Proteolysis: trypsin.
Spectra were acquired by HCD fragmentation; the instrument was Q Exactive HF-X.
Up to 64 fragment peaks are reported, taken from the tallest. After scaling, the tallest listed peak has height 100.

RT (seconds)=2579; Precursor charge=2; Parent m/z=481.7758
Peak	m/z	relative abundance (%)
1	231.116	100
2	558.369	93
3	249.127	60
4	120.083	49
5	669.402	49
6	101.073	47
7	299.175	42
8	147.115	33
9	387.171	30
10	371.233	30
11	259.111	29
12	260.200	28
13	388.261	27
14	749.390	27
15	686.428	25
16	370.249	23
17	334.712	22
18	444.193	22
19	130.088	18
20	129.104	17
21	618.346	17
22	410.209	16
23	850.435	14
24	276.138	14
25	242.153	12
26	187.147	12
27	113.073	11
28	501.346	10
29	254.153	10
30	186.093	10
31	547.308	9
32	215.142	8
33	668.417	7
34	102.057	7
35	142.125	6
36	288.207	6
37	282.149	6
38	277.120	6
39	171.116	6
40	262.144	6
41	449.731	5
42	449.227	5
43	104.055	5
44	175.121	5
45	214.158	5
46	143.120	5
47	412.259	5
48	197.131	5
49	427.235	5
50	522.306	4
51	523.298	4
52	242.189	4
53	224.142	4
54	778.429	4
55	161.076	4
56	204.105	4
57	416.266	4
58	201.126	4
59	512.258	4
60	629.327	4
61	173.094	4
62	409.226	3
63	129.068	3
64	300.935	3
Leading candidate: EFQGIQIK [almost certain, 99%]
Modified residues: none; Elemental formula: C44H71N11O13; Calculated mass: 961.5233 Da; Mass error: +14.3 ppm; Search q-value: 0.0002; Source protein: UPF0342 protein RAK27_15575 (RAK27_15575, A0AAW9JTA1); Position in protein: 44-51; Species: Carnobacterium maltaromaticum
Marked peaks: immonium Q (101.07), a1 (102.06), immonium F (120.08), y1-H2O (129.10), y1-NH3 (130.09), internal GI-CO (143.12), y1 (147.12), internal GI (171.12), internal IQ-CO (214.16), internal IQ (242.15), y2-H2O (242.19), a2 (249.13), b2-H2O (259.11), y2 (260.20), internal FQ (276.14), b2 (277.12), internal QGI (299.18), y3-H2O (370.25), y3-NH3 (371.23), b3-H2O (387.17), y3 (388.26), internal GIQI (412.26), internal QGIQ (427.24), b4-H2O (444.19), y4 (501.35), y5 (558.37), y6-NH3 (669.40), y6 (686.43)